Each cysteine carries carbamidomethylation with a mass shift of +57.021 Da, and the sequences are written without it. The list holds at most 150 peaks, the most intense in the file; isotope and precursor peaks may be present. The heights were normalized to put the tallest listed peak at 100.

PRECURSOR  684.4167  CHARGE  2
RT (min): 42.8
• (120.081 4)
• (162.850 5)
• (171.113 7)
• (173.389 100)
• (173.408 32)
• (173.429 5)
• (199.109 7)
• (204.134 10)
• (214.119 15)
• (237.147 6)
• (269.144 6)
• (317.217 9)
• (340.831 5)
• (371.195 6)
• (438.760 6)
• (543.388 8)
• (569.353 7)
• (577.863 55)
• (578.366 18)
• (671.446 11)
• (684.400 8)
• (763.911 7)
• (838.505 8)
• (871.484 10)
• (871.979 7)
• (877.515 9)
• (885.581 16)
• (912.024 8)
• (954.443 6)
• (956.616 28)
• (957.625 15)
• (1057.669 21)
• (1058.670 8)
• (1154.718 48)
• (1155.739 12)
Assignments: y2 +GK 204.134, y3 +L 317.217, y5 +LL 543.388, y6 +Q 671.446, y8 +TL 885.581, y9 +A 956.616, y10 +T 1057.669, y11 +P 1154.718, y11++ 577.863, b2 +VN 214.119, y11-NH3++ 569.353, LG internal 171.113, PT internal 199.109, PTAT internal 371.195, y11++ isotope 578.366, y9 isotope 957.625, y10 isotope 1058.670
Possible identities:
  VNPTATLQLLLGK (99%)
Chemical formula: C62H110N16O18
Precursor mass error: +0.3 ppm
Backbone bonds with an ion: 8 of 12
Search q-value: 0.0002
Protein match: Lipoprotein LprG (FEAC_11590, A0A0D8FUR9)
Species: Ferrimicrobium acidiphilum
Measured neutral mass: 1366.819 Da
Termini: one end was not made by the enzyme
Order not fixed by the main ion series: V1-N2, T6-L7, G12-K13

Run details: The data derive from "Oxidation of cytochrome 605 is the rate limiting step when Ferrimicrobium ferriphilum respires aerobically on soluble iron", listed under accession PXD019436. This sample is of Ferrimicrobium acidiphilum DSM 19497 origin. Conditions of this sample: run type: fraction series; strain: DSM 19497; material: cells; fraction: basic reverse phase fraction 06. Proteins were cut into peptides with trypsin. Instrument: Orbitrap Fusion, HCD.